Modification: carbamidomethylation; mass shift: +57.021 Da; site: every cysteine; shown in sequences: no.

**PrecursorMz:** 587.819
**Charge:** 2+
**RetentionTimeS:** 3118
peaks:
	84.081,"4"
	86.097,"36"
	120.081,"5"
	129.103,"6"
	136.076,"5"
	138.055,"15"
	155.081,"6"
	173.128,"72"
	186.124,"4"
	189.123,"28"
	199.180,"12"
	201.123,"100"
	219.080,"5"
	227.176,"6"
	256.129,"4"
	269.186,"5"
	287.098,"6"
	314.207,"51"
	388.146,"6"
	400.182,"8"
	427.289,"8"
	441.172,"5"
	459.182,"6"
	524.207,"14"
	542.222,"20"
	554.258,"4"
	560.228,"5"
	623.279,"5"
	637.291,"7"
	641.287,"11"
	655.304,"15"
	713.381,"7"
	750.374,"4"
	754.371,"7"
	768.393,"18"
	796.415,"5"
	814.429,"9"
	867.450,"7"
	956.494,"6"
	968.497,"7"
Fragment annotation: 86.097: L/I immonium, 173.128: a2, 189.123: y2, 199.180: int(II-CO), 201.123: b2, 227.176: int(II), 287.098: int(GGGD), 314.207: b3, 427.289: b4, 713.381: b8, 796.415: b9-H2O, 814.429: b9, 867.450: b10-H2O, 956.494: y11-H2O, 968.497: b11-H2O
Best match: TVIIGGGDTATVA
ID confidence: confident, 99%
Modified residues: none | Molecular formula: C50H87N13O19 | Intensity explained: 65% | Observed mass: 1173.623 Da | Peptide ends: one end was not made by the enzyme | Order not fixed by the main ion series: T1-V2, G5-D8, A10-T11, V12-A13

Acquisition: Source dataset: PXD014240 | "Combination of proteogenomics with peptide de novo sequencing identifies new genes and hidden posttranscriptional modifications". Taxonomy: Sordaria macrospora. The sample: strain: R19027 (wild type); genotype: wild type; genome: PRJNA391581; material: mycelium; time: 7 days; medium: BMM liquid medium; method: trypsin digestion, pH 8. The proteins underwent trypsin digestion.